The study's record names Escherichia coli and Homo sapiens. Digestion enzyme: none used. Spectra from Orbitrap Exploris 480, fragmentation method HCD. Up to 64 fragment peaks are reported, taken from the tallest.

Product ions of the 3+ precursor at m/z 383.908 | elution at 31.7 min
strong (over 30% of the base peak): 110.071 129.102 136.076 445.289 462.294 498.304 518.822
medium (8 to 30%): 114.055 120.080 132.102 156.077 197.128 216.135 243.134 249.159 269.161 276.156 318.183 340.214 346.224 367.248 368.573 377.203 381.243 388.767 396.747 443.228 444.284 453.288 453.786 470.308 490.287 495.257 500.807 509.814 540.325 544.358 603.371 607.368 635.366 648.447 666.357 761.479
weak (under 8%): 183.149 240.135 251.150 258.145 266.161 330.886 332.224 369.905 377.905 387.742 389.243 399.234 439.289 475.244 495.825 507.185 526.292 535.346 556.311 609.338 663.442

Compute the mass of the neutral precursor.
A neutral mass of 1148.702 Da follows from (m/z − 1.00728) × 3.

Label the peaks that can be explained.
132.102: y_1 +L | 389.243: y_3 +KE | 526.292: y_4 +H | 462.294: y_7++ +KRI | 346.224: y_8+++ +L | 114.055: b_1 +(ac)-A | 761.479: b_6 | 381.243: b_6++ | 445.289: b_7++ +K | 509.814: b_8++ +E | 243.134: y_2-H2O | 453.288: y_7-H2O++ | 453.786: y_7-NH3++ | 500.807: b_8-H2O++ | 377.905: p-H2O+++ | 535.346: int KRIH | 110.071: immonium H

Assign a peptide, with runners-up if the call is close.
{"(ac)-ALKRIHKEL": "99%"}